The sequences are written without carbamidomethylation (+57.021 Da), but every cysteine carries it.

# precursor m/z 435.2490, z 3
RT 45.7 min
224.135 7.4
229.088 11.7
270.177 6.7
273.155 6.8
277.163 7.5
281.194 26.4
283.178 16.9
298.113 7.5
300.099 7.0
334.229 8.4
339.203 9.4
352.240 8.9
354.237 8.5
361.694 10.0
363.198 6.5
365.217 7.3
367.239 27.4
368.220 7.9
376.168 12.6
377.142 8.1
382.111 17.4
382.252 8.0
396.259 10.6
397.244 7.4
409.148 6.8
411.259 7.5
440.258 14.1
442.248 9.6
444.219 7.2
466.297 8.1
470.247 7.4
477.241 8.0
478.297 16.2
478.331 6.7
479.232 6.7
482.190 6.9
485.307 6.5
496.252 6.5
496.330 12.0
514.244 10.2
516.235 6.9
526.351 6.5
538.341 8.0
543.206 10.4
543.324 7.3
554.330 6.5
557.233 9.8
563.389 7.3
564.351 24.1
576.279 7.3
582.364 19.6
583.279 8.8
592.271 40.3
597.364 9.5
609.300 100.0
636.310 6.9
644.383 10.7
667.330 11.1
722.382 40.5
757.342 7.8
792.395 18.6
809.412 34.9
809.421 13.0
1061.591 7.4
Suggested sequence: GKLPVSINNSFK, 0.90
Modified residues: none | Molecular formula: C59H98N16O17 | Theoretical neutral mass: 1302.7296 Da | Mass error: -3.4 ppm | Intensity explained: 44% | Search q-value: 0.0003 | Organism: Flavobacterium johnsoniae
Fragment assignments: 609.30 y(5), 722.38 y(6), 361.69 y(6)(2+), 809.41 y(7), 396.26 b(4), 582.36 b(6), 363.20 y(3)-H2O, 477.24 y(4)-H2O, 592.27 y(5)-NH3, 792.40 y(7)-NH3, 281.19 b(3)-H2O, 478.30 b(5)-NH3, 564.35 b(6)-H2O, 397.24 LPVS internal

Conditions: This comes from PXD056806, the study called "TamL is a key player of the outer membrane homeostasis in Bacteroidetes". In terms of species, the sample is from Flavobacterium johnsoniae. The sample: medium: CYE medium. Digestion was done with trypsin. Instrument of acquisition: timsTOF Pro.